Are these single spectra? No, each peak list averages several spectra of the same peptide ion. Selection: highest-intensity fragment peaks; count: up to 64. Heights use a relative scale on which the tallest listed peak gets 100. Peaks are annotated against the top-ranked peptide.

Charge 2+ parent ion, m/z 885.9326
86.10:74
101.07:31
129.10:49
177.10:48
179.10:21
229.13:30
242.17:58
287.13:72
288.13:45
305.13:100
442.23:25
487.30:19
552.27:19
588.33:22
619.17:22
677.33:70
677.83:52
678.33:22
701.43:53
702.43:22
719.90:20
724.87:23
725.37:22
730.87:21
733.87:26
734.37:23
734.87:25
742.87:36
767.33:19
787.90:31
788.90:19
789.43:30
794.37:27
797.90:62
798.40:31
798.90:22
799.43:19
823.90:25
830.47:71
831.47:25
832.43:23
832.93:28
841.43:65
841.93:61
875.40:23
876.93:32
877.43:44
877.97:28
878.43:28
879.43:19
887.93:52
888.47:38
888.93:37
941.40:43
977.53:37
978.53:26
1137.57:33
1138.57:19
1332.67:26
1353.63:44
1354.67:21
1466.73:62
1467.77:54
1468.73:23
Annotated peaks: 177.10: y2 +SA | 305.13: y3 +Q | 794.37: y7 | 941.40: y8 +F | 242.17: b2 +KL | 487.30: b5 +SGT | 588.33: b6 +T | 701.43: b7 +L | 830.47: b8 +E | 977.53: b9 +F | 1137.57: b10 +C[+57.0215] | 1353.63: b12 +TD | 677.33: b12++ | 1466.73: b13 +I | 733.87: b13++ | 797.90: b14++ +Q | 841.43: b15++ +S | 101.07: a1 | 876.93: precursor-H2O++ | 86.10: Imm-L/I | 702.43: b7 isotope | 831.47: b8 isotope | 978.53: b9 isotope | 1138.57: b10 isotope | 1354.67: b12 isotope | 1467.77: b13 isotope
Peptide matches: {"KLSGTTLEFC[+57.0215]TDIQSA": "99%"}
Share of listed intensity explained: 50%
Backbone bonds with an ion: 11 of 15
Species: Rattus norvegicus

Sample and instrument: organism=Rattus norvegicus. Peptide fragmentation: CID. Fragment masses are of low resolution, good to about 0.5 m/z.